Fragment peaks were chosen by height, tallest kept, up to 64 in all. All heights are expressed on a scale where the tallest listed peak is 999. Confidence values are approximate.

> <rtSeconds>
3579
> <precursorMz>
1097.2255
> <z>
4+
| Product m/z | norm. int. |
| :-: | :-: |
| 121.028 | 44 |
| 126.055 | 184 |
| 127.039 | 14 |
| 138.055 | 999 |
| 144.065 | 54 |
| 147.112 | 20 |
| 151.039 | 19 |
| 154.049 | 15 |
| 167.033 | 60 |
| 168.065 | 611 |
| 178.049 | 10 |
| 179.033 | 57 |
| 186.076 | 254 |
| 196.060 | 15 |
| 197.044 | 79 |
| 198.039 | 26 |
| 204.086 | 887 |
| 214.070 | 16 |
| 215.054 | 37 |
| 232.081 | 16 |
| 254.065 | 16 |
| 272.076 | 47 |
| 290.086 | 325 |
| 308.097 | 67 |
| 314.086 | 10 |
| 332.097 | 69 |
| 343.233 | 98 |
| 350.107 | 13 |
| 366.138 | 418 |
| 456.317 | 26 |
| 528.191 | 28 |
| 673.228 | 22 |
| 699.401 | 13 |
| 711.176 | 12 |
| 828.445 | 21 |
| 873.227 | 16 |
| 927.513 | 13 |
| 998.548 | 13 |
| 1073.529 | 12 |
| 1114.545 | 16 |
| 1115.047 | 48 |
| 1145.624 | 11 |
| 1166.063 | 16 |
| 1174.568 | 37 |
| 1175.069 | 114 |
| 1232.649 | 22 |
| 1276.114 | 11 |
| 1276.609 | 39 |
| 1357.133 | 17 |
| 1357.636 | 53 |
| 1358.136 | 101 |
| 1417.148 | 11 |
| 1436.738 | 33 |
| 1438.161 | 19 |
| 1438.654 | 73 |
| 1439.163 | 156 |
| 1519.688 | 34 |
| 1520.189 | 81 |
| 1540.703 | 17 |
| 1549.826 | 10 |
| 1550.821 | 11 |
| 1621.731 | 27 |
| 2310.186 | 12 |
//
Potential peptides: not identified
Measured neutral mass: 4384.873 Da

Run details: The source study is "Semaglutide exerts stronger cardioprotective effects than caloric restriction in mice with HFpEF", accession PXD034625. The sample was obtained from Mus musculus. Experimental condition: material: blood plasma. Peptides were generated by digestion with trypsin. Fragmentation used: HCD.